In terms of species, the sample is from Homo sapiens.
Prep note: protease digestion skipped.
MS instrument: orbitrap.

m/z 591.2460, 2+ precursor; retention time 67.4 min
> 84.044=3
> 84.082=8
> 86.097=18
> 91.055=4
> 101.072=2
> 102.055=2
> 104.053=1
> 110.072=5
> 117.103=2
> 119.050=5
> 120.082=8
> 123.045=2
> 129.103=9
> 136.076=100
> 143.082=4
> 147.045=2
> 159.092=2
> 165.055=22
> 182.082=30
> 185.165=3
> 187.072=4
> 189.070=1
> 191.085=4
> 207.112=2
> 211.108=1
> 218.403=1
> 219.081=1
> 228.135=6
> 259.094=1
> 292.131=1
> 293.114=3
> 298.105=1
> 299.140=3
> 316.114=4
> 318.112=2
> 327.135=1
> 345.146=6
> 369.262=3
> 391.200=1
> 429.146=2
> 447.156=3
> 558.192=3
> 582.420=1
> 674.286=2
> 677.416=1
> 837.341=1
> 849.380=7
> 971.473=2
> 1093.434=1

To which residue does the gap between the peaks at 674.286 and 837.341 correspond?
Subtraction gives 163.055, which matches the residue mass of tyrosine (Y) (163.063).

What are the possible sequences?
VQMGEEYYY, 99%

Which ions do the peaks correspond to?
mz,ion
84.044,imm(E-18)
101.072,imm(Q)
102.055,imm(E)
104.053,imm(M)
136.076,imm(Y)
182.082,y1
187.072,int GE
189.070,int MG
211.108,b2-17
228.135,b2
259.094,int EE
293.114,int EY
298.105,int GEE-18
316.114,int GEE
318.112,int MGE
327.135,y2-18
345.146,y2
447.156,int MGEE
674.286,b6
837.341,b7